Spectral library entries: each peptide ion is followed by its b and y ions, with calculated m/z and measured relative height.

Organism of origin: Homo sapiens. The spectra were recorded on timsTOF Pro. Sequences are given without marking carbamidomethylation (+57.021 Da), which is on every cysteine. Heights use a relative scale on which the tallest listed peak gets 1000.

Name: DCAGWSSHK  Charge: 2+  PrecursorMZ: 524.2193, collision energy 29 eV
```text
- 276.065 604 "b2"
- 284.172 830 "y2"
- 371.204 597 "y3"
- 458.236 736 "y4"
- 644.315 372 "y5"
- 701.337 1000 "y6"
- 772.374 434 "y7"
```

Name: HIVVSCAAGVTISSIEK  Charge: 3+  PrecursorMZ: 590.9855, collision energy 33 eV
```text
- 251.150 98 "b2"
- 276.155 745 "y2"
- 350.219 506 "b3"
- 389.239 329 "y3"
- 448.226 459 "b9(2+)"
- 449.287 769 "b4"
- 476.271 557 "y4"
- 536.319 424 "b5"
- 548.284 373 "b11(2+)"
- 563.304 569 "y5"
- 676.388 537 "y6"
- 696.350 392 "b6"
- 767.387 698 "b7"
- 777.435 1000 "y7"
- 838.424 404 "b8"
- 876.504 345 "y8"
- 895.445 659 "b9"
- 933.525 722 "y9"
- 1004.562 145 "y10"
- 1075.599 200 "y11"
```

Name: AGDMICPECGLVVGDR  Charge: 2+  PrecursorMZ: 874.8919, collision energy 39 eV
```text
- 244.093 1000 "b3"
- 347.167 642 "y3"
- 375.133 650 "b4"
- 446.236 775 "y4"
- 488.217 867 "b5"
- 545.304 733 "y5"
- 648.248 642 "b6"
- 715.410 458 "y7"
- 874.343 808 "b8"
- 875.440 558 "y8"
- 1004.483 617 "y9"
- 1091.396 850 "b10"
- 1101.536 842 "y10"
- 1204.479 508 "b11"
- 1261.566 825 "y11"
- 1303.548 417 "b12"
- 1374.650 183 "y12"
- 1402.616 92 "b13"
```

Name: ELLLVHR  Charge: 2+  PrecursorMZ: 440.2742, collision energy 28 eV
```text
- 243.134 131 "b2"
- 312.178 262 "y2"
- 356.218 162 "b3"
- 411.246 382 "y3"
- 469.302 221 "b4"
- 524.330 1000 "y4"
- 637.414 607 "y5"
- 705.429 223 "b6"
- 750.498 148 "y6"
```

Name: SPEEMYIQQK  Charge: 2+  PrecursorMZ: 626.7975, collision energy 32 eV
```text
- 275.171 675 "y2"
- 314.135 356 "b3"
- 403.230 546 "y3"
- 443.177 1000 "b4"
- 516.314 474 "y4"
- 679.377 294 "y5"
- 810.418 485 "y6"
- 939.460 438 "y7"
- 1068.503 217 "y8"
```